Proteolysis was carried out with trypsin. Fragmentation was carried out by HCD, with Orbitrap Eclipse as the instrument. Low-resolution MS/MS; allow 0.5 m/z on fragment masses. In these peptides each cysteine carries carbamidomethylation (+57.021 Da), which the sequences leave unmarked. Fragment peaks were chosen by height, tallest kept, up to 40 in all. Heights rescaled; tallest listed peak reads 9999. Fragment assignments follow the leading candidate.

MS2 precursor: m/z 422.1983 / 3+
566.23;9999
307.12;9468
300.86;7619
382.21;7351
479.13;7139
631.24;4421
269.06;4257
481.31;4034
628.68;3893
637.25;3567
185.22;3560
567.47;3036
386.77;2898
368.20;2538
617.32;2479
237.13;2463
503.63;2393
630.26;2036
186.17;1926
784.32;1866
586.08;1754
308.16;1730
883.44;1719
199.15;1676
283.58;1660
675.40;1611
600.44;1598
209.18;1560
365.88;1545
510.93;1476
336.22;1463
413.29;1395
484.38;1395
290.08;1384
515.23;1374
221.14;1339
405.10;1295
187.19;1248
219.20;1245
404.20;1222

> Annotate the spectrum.
307.12,y2
479.13,y4
566.23,y5
283.58,y5^2
637.25,y6
784.32,y7
883.44,y8
510.93,y9^2
382.21,b3
481.31,b4
290.08,y2-17
404.20,y3-18
405.10,y3-17
413.29,b8-18^2

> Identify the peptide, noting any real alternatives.
LMHVFASGDCK
Estimated probability: 0.99

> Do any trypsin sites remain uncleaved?
Zero.

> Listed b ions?
b3 and b4.